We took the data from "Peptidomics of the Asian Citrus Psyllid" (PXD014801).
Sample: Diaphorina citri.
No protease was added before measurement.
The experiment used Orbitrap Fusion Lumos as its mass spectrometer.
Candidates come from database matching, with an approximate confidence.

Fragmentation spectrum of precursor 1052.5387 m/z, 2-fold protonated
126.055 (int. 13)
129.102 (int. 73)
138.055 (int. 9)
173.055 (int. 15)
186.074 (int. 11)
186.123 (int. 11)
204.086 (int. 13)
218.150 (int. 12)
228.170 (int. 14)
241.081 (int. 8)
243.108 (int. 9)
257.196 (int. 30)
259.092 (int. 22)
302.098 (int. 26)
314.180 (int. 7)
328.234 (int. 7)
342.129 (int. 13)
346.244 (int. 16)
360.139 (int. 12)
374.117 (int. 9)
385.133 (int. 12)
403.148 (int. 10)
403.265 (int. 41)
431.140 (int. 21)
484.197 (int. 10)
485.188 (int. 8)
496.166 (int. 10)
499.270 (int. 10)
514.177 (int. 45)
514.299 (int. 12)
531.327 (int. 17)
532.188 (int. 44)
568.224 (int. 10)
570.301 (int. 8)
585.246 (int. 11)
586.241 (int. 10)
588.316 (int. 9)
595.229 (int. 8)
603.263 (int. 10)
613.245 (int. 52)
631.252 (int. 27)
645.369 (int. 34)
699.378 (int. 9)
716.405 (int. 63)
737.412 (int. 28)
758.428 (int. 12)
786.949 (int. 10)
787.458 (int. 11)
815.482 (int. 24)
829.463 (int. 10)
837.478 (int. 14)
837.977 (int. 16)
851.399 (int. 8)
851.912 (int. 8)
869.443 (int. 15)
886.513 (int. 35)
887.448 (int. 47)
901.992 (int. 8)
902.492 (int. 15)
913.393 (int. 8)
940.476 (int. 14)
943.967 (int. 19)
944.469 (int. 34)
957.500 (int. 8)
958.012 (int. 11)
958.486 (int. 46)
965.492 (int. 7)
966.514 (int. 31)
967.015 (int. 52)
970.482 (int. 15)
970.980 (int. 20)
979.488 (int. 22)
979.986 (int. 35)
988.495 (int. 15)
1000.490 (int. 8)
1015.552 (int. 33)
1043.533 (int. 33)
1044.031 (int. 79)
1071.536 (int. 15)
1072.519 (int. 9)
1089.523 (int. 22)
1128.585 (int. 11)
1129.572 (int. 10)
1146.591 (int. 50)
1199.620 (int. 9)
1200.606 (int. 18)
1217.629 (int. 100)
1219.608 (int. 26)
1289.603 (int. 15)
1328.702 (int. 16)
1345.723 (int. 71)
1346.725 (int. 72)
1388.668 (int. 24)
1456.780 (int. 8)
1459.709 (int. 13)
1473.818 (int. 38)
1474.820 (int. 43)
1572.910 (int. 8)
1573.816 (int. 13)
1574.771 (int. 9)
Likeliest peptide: GDEETVKKAMEAVANQGKAK
Est. probability: 99%
Intensity explained: 85%; Bond coverage: 18 of 19; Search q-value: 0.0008; Protein: phosphoglycerate mutase (2,3-diphosphoglycerate-dependent) (LOC113467714, A0A3Q0IUE3); Organism: Diaphorina citri; Observed mass: 2103.063 Da; Stretches of unproven order: G1-D2
Interpreted peaks:
129.102,y1-H2O
173.055,b2
186.123,int GK
218.150,y2
228.170,int VK
241.081,int EE-H2O
243.108,int NQ
257.196,int KK
259.092,int EE
302.098,b3
314.180,int QGK
328.234,y3-H2O
342.129,int EET-H2O
346.244,y3
360.139,int EET
374.117,int DEE
403.148,a4
403.265,y4
431.140,b4
499.270,y10-H2O 2+
514.177,b5-H2O
514.299,y5-NH3
531.327,y5
532.188,b5
603.263,a6
613.245,b6-H2O
631.252,b6
645.369,y6
699.378,y7-NH3
716.405,y7
737.412,y14 2+
786.949,y15 2+
787.458,y15 2+ isotope
837.478,y16 2+
837.977,y16 2+ isotope
869.443,b8-H2O
886.513,y9
887.448,b8
901.992,y17 2+
902.492,y17 2+ isotope
940.476,b9-H2O
943.967,b18 2+
944.469,b18 2+ isotope
957.500,y18-H2O 2+
958.486,b9
966.514,y18 2+
967.015,y18 2+ isotope
970.482,b19-H2O 2+
970.980,b19-NH3 2+
979.488,b19 2+
979.986,b19 2+ isotope
1015.552,y10
1043.533,precursor-H2O 2+
1044.031,precursor-NH3 2+
1089.523,b10
1128.585,y11-H2O
1129.572,y11-NH3
1146.591,y11
1199.620,y12-H2O
1200.606,y12-NH3
1217.629,y12
1289.603,b12
1328.702,y13-NH3
1345.723,y13
1346.725,y13 isotope
1388.668,b13
1456.780,y14-NH3
1459.709,b14
1473.818,y14
1474.820,y14 isotope